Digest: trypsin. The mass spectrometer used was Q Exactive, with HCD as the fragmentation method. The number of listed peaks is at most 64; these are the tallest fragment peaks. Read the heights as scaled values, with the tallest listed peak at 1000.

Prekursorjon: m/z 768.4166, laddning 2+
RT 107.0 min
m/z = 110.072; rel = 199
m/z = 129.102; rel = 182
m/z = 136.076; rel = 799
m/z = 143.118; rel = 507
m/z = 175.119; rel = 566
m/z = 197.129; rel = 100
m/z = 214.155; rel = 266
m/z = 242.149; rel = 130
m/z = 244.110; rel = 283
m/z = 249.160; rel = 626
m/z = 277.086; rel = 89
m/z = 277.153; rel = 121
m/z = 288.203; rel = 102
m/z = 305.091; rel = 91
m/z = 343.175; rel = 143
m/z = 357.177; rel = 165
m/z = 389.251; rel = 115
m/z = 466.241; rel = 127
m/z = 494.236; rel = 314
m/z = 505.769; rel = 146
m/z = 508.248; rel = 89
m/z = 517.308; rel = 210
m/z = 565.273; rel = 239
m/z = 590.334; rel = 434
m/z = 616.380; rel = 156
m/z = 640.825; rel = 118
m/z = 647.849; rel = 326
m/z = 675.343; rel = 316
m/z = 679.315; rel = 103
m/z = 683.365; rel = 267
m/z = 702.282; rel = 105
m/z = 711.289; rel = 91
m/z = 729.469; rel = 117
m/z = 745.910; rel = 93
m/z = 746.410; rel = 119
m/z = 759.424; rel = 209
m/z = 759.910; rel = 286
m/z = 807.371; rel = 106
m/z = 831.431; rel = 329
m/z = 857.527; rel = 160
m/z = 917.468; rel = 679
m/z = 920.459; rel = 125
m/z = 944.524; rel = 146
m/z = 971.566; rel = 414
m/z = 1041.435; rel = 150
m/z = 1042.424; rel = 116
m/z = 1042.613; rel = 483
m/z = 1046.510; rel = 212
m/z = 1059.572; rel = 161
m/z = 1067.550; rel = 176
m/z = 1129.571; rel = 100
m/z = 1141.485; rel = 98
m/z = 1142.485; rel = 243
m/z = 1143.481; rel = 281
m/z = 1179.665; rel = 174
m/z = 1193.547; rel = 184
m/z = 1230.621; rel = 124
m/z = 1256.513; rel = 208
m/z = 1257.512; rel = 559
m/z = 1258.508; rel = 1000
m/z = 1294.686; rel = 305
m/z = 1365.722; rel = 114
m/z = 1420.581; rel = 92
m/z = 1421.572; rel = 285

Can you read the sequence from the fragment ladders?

Precursor at m/z 768.4166 and 2+, hence neutral mass 1534.819 Da.

y ions read from the C-terminal end; the starting point is water plus a proton (19.018):
y1 175.119: +156.101 = R
y2 288.203: +113.084 = L/I
y3 389.251: +101.048 = T
y4 517.308: +128.057 = Q
y5 616.380: +99.072 = V
y6 729.469: +113.089 = L/I
y7 857.527: +128.058 = Q
y8 971.566: +114.039 = N
y10 1179.665: +208.099 = a gap consistent with A + H
y11 1294.686: +115.021 = D
y12 1365.722: +71.036 = A
Last y ion to MH+: 170.10 = L/I with the terminal +57.02

b series, N-terminal residue first, counted from a proton (1.007):
b2 242.149: +241.142 = a gap consistent with L/I + Q
b3 357.177: +115.028 = D
b4 494.236: +137.059 = H
b5 565.273: +71.037 = A
b6 679.315: +114.042 = N
b7 807.371: +128.056 = Q
b8 920.459: +113.088 = L/I

Match: [Carbamidomethyl]-IADHANQLVQTIR, calculated mass 1534.822 Da. The mass differences alone cannot distinguish L from I.

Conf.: probable
Matched peaks: 110.072 is imm(H), 143.118 is a1, 175.119 is y1, 214.155 is a2, 242.149 is b2, 288.203 is y2, 357.177 is b3, 389.251 is y3, 466.241 is a4, 494.236 is b4, 517.308 is y4, 565.273 is b5, 590.334 is y10(2+), 616.380 is y5, 647.849 is y11(2+), 679.315 is b6, 683.365 is y12(2+), 729.469 is y6, 759.910 is precursor-NH3(2+), 807.371 is b7, 857.527 is y7, 920.459 is b8, 971.566 is y8, 1129.571 is b10-H2O, 1179.665 is y10, 1230.621 is b11-H2O, 1294.686 is y11, 1365.722 is y12